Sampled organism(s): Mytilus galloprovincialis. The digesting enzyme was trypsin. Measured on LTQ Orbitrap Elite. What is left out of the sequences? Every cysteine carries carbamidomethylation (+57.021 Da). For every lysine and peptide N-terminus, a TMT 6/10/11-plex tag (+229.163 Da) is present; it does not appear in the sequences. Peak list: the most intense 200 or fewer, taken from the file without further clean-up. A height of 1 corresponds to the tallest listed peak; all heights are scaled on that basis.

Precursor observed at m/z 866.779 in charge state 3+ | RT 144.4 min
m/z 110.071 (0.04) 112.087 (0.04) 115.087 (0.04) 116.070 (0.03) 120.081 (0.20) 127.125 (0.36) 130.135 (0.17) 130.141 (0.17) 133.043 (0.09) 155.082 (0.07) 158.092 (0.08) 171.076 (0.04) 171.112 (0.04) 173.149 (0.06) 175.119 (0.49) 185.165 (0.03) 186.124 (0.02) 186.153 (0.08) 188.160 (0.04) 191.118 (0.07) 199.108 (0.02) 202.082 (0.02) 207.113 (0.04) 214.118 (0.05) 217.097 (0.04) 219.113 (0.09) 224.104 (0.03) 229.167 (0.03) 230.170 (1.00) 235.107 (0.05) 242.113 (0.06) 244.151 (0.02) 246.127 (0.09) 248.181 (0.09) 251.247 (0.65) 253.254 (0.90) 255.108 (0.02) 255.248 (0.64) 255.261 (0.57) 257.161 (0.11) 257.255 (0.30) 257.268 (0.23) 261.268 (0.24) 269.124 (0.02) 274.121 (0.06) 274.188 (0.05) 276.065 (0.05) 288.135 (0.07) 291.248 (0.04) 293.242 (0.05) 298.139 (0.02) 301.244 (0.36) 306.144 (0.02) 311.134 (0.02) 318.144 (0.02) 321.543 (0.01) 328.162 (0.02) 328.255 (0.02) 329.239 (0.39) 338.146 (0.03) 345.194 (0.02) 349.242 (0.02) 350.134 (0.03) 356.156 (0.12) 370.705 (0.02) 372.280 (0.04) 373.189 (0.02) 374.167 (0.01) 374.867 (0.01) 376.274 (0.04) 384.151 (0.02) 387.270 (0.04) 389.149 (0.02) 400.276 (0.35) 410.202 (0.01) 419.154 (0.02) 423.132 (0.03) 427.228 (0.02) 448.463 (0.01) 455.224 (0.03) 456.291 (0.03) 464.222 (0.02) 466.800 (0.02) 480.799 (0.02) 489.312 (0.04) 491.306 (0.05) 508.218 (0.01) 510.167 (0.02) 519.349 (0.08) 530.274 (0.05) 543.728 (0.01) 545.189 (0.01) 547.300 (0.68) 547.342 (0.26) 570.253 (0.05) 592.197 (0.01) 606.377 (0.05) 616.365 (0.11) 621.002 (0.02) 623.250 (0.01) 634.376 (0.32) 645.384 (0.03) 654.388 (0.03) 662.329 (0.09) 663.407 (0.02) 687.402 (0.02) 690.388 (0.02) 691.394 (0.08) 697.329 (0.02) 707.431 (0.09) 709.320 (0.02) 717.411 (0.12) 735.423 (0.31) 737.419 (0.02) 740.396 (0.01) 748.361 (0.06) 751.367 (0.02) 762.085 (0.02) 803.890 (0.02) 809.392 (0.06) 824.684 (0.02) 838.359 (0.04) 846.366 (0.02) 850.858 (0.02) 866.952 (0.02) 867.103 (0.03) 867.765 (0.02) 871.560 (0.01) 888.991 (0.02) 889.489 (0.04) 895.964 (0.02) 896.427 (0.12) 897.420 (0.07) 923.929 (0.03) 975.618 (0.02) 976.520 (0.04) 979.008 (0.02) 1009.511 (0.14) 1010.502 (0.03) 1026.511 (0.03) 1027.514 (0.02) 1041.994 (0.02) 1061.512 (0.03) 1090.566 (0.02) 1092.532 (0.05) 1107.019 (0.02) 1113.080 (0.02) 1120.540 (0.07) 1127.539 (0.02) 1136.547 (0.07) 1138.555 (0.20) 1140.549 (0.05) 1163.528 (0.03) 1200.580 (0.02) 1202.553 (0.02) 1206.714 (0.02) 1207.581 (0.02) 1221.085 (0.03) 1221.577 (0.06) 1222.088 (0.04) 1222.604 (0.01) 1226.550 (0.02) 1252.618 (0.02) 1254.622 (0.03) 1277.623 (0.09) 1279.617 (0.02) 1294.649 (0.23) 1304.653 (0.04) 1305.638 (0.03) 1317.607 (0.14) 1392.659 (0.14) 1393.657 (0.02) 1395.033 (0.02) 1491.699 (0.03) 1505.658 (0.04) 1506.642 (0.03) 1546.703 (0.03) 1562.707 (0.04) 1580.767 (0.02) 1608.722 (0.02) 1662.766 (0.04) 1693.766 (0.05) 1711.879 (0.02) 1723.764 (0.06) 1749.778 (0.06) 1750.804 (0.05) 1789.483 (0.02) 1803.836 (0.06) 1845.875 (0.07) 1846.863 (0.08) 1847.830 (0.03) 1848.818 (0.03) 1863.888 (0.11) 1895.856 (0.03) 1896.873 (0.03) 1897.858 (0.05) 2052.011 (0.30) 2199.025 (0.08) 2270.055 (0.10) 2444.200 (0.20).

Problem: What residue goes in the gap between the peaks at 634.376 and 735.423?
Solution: That is a gap of 101.047, so it matches threonine (T) (residue mass 101.048).

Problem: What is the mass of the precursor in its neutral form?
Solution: Using (m/z − 1.00728) × 3, the mass is 2597.315 Da.

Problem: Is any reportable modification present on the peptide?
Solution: No reportable modification.

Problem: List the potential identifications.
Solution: VAFSTPGSNVDRELSFDCLVR, high

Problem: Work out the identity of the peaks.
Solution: 112.087 is imm(R-NH3), 120.081 is imm(F), 127.125 is reporter, 130.135 is reporter, 130.141 is reporter, 133.043 is imm(C(cam)), 155.082 is int. PG, 158.092 is y1-NH3, 171.112 is int. TP-CO, 175.119 is y1, 186.124 is int. NV-CO, 191.118 is int. AF-CO, 199.108 is int. TP, 202.082 is int. SN, 207.113 is int. FS-CO, 214.118 is int. NV, 217.097 is int. FS-H2O, 219.113 is int. AF, 224.104 is int. PGS-H2O, 230.170 is tag ion, 235.107 is int. FS, 242.113 is int. PGS, 246.127 is int. CL-CO, 257.161 is y2-NH3, 274.121 is int. CL, 274.188 is y2, 276.065 is int. DC, 288.135 is int. AFS-H2O, 301.244 is a1, 306.144 is int. AFS, 329.239 is b1, 350.134 is int. SFD, 356.156 is int. PGSN, 372.280 is a2, 373.189 is int. CLV, 387.270 is y3, 389.149 is int. DCL, 400.276 is b2, 423.132 is int. FDC, 455.224 is int. PGSNV, 510.167 is int. SFDC, 519.349 is a3, 530.274 is y4-NH3, 547.300 is y4, 547.342 is b3, 570.253 is int. PGSNVD, 606.377 is a4, 616.365 is b4-H2O, 634.376 is b4, 662.329 is y5, 707.431 is a5, 717.411 is b5-H2O, 735.423 is b5, 809.392 is y6, 889.489 is b7, 896.427 is y7, 923.929 is y16-NH3++, 976.520 is b8, 1009.511 is y8, 1026.511 is b17++, 1090.566 is b9, 1120.540 is y9-H2O, 1138.555 is y9, 1277.623 is y10-NH3, 1294.649 is y10, 1304.653 is b11, 1392.659 is y11-NH3, 1393.657 is y11-NH3 isotope, 1491.699 is y12-NH3, 1845.875 is y16-H2O, 1863.888 is y16, 2052.011 is b17, 2199.025 is y19, 2270.055 is y20